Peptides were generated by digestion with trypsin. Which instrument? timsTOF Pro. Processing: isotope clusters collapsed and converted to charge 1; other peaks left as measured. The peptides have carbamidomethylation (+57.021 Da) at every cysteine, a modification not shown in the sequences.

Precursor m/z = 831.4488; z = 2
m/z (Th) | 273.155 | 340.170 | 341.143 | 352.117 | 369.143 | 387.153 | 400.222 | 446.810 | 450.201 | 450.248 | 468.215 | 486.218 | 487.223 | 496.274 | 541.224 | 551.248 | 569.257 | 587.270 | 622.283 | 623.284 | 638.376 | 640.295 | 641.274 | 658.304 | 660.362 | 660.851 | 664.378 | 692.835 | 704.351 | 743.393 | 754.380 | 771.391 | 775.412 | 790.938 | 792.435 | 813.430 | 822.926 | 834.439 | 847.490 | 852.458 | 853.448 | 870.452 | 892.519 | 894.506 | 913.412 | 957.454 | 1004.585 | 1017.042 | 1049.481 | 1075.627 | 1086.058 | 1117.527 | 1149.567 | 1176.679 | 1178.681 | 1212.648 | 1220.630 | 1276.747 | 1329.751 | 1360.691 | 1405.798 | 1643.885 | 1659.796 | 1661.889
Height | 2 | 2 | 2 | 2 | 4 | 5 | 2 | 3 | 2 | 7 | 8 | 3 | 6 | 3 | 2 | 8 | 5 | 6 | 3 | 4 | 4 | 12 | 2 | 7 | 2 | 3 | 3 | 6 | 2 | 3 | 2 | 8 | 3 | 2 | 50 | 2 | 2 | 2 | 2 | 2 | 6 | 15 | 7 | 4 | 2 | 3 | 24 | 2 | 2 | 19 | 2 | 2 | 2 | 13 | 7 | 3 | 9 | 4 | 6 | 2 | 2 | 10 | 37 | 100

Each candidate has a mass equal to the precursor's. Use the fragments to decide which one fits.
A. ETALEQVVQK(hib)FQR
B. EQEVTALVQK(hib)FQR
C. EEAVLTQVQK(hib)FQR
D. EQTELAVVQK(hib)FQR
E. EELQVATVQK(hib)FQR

B fits best. Matched b and y ions per candidate: 6 for A, 14 for B, 6 for C, 6 for D and 6 for E.

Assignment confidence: probable
Fragment ions: 369.143 = b3-H2O; 387.153 = b3; 450.248 = y3; 468.215 = b4-H2O; 486.218 = b4; 569.257 = b5-H2O; 587.270 = b5; 638.376 = y10(2+); 640.295 = b6-H2O; 641.274 = b6-NH3; 658.304 = b6; 664.378 = y4; 743.393 = a7; 771.391 = b7; 775.412 = y5-NH3; 792.435 = y5; 822.926 = precursor-NH3(2+); 852.458 = b8-H2O; 870.452 = b8; 1004.585 = y7; 1075.627 = y8; 1176.679 = y9; 1212.648 = b10; 1661.889 = precursor